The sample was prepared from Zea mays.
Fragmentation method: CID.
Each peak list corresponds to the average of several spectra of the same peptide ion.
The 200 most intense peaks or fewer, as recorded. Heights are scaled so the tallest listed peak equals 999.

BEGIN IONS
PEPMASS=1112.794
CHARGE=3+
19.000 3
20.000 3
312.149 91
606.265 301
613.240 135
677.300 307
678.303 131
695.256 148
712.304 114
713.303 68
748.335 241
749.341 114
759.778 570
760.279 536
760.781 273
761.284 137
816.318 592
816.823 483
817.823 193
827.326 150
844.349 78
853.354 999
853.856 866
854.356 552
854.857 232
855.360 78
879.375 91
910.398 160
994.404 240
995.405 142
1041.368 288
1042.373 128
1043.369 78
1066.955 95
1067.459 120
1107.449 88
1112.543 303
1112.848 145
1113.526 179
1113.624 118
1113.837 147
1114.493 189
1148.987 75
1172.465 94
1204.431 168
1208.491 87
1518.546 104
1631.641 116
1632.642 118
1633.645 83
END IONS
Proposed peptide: [Acetyl]-MEDEEHEVYGQEIPVDGEDVDMAAGDDATK
ID confidence: 90%
Modifications: acetylation on the N-terminus | Intensity explained: 80% | Order not fixed by the main ion series: M1-V8, G10-Q11, P14-E18, D19-V20, G25-K30
Fragment annotation: 312.149 internal PVD, 606.265 y6+, 613.240 internal PVDGED, 677.300 y7+, 678.303 y7+ 13C, 695.256 b11++, 748.335 y8+, 749.341 y8+ 13C, 759.778 b12++, 760.279 b12++ 13C, 760.781 b12++ 13C2, 761.284 b12++ 13C3, 816.318 b13++, 816.823 b13++ 13C, 844.349 y17-H2O++, 853.354 y17++, 853.856 y17++ 13C, 854.356 y17++ 13C2, 854.857 y17++ 13C3, 879.375 y9+, 994.404 y10+, 995.405 y10+ 13C, 1041.368 b8+, 1042.373 b8+ 13C, 1043.369 b8+ 13C2, 1066.955 y21++, 1067.459 y21++ 13C, 1204.431 b9+, 1208.491 y12+, 1518.546 b12+, 1631.641 b13+, 1632.642 b13+ 13C, 1633.645 b13+ 13C2